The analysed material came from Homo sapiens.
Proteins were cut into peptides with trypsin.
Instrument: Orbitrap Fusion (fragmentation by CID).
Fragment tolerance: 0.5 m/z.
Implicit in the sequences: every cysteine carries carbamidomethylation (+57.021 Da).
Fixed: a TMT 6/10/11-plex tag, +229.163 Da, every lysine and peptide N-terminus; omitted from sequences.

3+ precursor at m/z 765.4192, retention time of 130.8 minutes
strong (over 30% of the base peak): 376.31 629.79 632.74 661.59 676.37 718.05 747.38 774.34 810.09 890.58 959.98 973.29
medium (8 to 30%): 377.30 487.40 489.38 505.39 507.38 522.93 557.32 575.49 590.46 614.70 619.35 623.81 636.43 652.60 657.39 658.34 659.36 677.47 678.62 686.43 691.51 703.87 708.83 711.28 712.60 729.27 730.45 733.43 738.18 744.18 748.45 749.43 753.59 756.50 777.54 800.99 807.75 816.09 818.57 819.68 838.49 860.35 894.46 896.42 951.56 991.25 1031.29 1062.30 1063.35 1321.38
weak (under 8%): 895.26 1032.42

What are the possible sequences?
GGGYGGVLTASDGLLAGNEK, probability 99%

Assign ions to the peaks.
376.31  y1
505.39  y2
619.35  y3
676.37  y4
747.38  y5
860.35  y6
973.29  y7
777.54  b7
890.58  b8
575.49  b11++
632.74  b12++
661.59  b13++
718.05  b14++
774.34  b15++
810.09  b16++
838.49  b17++
959.98  b19++
658.34  y4-H2O
659.36  y4-NH3
730.45  y5-NH3
522.93  b10-H2O++
623.81  b12-H2O++
749.43  a7
487.40  y7++ or y2-H2O
652.60  y11++ or b13-H2O++
377.30  y1 iso1
677.47  y4 iso1
748.45  y5 iso1

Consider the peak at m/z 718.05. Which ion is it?
Peak m/z 718.05 -> b14++: the first 14 residues (GGGYGGVLTASDGL), charge 2+.